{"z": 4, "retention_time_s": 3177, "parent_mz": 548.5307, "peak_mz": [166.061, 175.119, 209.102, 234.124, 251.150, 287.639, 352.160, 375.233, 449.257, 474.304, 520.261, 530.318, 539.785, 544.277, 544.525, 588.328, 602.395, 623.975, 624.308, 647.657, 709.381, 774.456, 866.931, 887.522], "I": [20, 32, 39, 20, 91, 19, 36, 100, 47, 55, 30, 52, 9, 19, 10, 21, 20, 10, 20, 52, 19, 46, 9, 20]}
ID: LHAHDEANQC[Carbamidomethyl]KIGDKVSIR
Certainty: very high, 99%
Not ruled out: none
Mods: carbamidomethylation on C10 | Intensity explained: 76% | Cleavages seen: 13 of 18 | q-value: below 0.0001 | Protein: Small ribosomal subunit protein uS17 (rpsQ, Q88QM6) | Organism: Pseudomonas putida | Precursor neutral mass: 2190.094 Da
Fragment ions:
m/z 175.12: y1
m/z 209.10: internal HA
m/z 251.15: b2
m/z 287.64: b5^2
m/z 352.16: b6^2
m/z 375.23: y3
m/z 474.30: y4
m/z 520.26: y18^4
m/z 544.28: precursor-NH3^4
m/z 544.53: precursor-NH3^4 isotope
m/z 588.33: y10^2
m/z 602.40: y5
m/z 623.98: y16^3
m/z 624.31: y16^3 isotope
m/z 647.66: y17^3
m/z 709.38: y12^2
m/z 866.93: y15^2
m/z 887.52: y8

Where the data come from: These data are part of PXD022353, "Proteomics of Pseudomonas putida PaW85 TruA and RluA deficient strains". The sample was sourced from Pseudomonas putida KT2440. Sample conditions: strain: PaW85 (KT2440 isogenic); material: whole cells; genotype: wild type; medium: M9 glucose + casamino acids; time: mid-log phase. Protein digestion was performed with trypsin. Recorded on LTQ Orbitrap XL.